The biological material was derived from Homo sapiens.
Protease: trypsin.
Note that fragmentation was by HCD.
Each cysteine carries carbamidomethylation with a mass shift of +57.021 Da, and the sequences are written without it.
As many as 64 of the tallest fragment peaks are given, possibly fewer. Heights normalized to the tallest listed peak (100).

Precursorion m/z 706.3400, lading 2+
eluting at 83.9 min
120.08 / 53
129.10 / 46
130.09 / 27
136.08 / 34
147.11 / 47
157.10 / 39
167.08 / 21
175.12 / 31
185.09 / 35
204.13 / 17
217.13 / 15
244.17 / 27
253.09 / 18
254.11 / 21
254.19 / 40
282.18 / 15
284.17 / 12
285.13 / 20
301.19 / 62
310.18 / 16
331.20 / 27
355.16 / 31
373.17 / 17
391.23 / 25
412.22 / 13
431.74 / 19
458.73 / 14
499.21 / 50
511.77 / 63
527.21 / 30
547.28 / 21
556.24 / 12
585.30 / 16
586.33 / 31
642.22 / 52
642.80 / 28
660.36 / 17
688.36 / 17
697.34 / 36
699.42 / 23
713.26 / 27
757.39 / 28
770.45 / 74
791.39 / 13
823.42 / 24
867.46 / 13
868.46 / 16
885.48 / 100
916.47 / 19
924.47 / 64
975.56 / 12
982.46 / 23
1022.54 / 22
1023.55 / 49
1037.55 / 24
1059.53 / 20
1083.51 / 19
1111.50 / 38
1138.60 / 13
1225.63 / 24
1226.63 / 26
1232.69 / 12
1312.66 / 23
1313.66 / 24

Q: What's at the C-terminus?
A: Lysine, written K.

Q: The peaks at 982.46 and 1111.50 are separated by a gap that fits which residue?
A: The gap amounts to 129.04; the matching residue is glutamate (E) at residue mass 129.04.

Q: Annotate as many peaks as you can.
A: 147.11 -> y1 +K, 204.13 -> y2 +G, 301.19 -> y3 +P, 586.33 -> y5 +RE, 699.42 -> y6 +L, 770.45 -> y7 +A, 885.48 -> y8 +D, 1022.54 -> y9 +H, 511.77 -> y9++, 585.30 -> y10++ +F, 527.21 -> b4, 713.26 -> b6 +DA, 982.46 -> b8 +LR, 1111.50 -> b9 +E, 556.24 -> b9++, 129.10 -> y1-H2O, 130.09 -> y1-NH3, 412.22 -> y4-H2O, 867.46 -> y8-H2O, 499.21 -> a4, 1083.51 -> a9, 697.34 -> precursor-H2O++, 253.09 -> int(HD), 285.13 -> int(FH), 120.08 -> immonium F

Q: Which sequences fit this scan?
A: [-17.0265]-QMFHDALREPGK
Assignment confidence: very strong, 99%
Probable second peptide in the scan: PSSTITYLTDSPK, charge 2, m/z 705.36; its peaks: 185.09 -> b2, 244.17 -> y2, 331.20 -> y3, 660.36 -> y6, 823.42 -> y7, 924.47 -> y8, 1037.55 -> y9, 1138.60 -> y10, 1225.63 -> y11, 1312.66 -> y12